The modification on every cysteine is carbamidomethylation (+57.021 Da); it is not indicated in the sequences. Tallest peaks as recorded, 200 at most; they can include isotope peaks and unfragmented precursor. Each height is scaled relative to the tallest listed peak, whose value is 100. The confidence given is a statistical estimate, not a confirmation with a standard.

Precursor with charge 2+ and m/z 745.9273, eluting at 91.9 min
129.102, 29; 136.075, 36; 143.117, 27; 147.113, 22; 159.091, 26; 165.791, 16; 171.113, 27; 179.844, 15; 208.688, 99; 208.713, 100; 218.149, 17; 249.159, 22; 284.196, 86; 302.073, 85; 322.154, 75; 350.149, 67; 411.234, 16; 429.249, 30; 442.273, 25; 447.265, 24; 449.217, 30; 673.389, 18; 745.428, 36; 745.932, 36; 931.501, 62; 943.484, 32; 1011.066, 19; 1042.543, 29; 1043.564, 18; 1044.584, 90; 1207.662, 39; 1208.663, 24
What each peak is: 147.11 y1 +K, 218.15 y2 +A, 931.50 y8, 1044.58 y9 +I, 1207.66 y10 +Y, 171.11 b2 +GI, 284.20 b3 +I, 447.27 b4 +Y, 129.10 y1-H2O, 429.25 b4-H2O, 143.12 a2, 136.08 imm(Y), 1208.66 y10 13C
Sequences that fit:
1) GIIYIDEIDKIAK	secure, 99%
PTMs: none; Formula: C69H115N15O21; Monoisotopic mass: 1489.8392 Da; Error: +0.6 ppm; Intensity explained: 40%; Observed mass: 1489.840 Da

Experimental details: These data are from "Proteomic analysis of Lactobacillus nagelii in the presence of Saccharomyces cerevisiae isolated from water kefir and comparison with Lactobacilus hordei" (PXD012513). Label-free proteomics of water kefir lactic acid bacteria (Lactobacillus nagelii and Lactobacillus hordei) grown alone or in co-culture with Saccharomyces cerevisiae, to predict metabolic exchange between bacteria and yeast. Cultures were grown in water kefir medium for 10 h in triplicate; this dataset holds a single-culture L. hordei run. Recorded for this sample: organism: Liquorilactobacillus hordei; strain: TMW 1.1822; material: whole culture cells; treatment: none (single culture); time: 10 hour; medium: water kefir medium. Peptides were produced with trypsin as the protease. MS/MS on Q Exactive HF, fragmentation by HCD.